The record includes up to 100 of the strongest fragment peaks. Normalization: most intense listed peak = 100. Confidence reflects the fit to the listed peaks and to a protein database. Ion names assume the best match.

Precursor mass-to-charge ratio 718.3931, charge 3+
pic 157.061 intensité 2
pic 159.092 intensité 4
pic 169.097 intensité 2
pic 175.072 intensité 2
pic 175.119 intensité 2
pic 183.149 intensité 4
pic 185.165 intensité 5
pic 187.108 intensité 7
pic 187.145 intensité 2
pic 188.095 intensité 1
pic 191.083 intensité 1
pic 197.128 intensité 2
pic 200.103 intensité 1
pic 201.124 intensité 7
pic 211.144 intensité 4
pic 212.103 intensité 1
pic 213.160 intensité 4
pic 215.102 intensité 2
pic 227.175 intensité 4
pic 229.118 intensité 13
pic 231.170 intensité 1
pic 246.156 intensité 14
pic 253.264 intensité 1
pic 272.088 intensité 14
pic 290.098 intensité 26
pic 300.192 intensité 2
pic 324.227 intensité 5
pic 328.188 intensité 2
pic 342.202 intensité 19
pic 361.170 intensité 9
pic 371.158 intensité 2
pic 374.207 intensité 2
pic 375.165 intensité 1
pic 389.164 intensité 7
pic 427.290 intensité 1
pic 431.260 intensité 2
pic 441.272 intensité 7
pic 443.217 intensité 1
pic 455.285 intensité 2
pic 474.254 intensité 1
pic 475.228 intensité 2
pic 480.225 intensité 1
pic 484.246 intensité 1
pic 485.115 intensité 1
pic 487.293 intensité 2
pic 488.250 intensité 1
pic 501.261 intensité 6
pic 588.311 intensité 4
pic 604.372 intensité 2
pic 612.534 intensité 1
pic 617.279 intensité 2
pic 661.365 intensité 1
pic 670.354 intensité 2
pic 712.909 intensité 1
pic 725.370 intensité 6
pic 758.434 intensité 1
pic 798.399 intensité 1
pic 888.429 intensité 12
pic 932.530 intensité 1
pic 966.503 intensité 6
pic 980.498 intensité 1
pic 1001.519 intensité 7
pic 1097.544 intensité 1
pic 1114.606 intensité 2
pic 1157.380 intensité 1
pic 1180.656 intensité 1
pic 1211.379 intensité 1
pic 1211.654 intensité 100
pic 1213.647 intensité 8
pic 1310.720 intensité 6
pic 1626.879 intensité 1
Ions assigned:
y1 +R 175.119
y2 +A 246.156
y4 +ND 475.228
y5 +L 588.311
y6 +H 725.370
y7 +Y 888.429
y8 +L 1001.519
y8 2+ 501.261
y9 +I 1114.606
y10 +P 1211.654
y11 +V 1310.720
y16 2+ 932.530
b2 +SS 175.072
b3 +D 290.098
b4 +V 389.164
b6 +LD 617.279
b2-H2O 157.061
b3-H2O 272.088
b4-H2O 371.158
b5-H2O 484.246
a4 361.170
int(PI-CO) 183.149
int(VL-CO) 185.165
int(DV-CO) 187.108
int(VP) 197.128
int(LD-CO) 201.124
int(PI) 211.144
int(VL) 213.160
int(DV) 215.102
int(IL) 227.175
int(LD) 229.118
int(PIL) 324.227
int(DVL) 328.188
int(LDI) 342.202
int(VLDI) 441.272
int(DVLD) 443.217
int(LDIL) 455.285
int(PILY) 487.293
Peptide: SSDVLDILVPILYHLNDAR
Chance of being right: 0.99
Mods: none | Monoisotopic mass: 2152.1528 Da | Intensity explained: 84% | From protein: Protein HID1 (NEMVEDRAFT_v1g198576, A7RKV1) | Organism: Nematostella vectensis

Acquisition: This one is from Nematostella vectensis. The proteins underwent trypsin digestion. Instrument: Q Exactive. Multiply charged fragments may be listed at their singly charged m/z, since the data were charge-deconvoluted.